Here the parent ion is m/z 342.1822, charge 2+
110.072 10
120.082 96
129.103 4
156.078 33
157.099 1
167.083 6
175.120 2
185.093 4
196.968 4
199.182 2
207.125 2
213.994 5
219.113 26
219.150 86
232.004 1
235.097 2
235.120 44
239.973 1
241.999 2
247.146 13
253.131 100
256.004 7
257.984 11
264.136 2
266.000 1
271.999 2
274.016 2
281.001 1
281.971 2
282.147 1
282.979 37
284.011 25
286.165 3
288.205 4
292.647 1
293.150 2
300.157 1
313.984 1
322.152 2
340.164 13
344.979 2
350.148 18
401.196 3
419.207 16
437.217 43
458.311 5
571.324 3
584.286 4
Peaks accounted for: 156.078 (y1); 253.131 (y2); 340.164 (y3); 437.217 (y4); 219.113 (y4²⁺); 584.286 (y5); 292.647 (y5²⁺); 247.146 (b2); 235.120 (y2-H2O); 322.152 (y3-H2O); 419.207 (y4-H2O); 219.150 (a2); 157.099 (int PS-CO); 167.083 (int PS-H2O); 185.093 (int PS); 264.136 (int PSP-H2O); 282.147 (int PSP); 110.072 (immonium H); 120.082 (immonium F)
Best match: VFPSPH
Confidence: 98%
Modified residues: none
Explained intensity: 77%
Protein match: Zinc finger and BTB domain-containing protein 18 (ZBTB18, Q99592)
Protein's organism: Homo sapiens
Order taken from the database: none

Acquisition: Organism(s): Homo sapiens. Fragment ions were generated by HCD.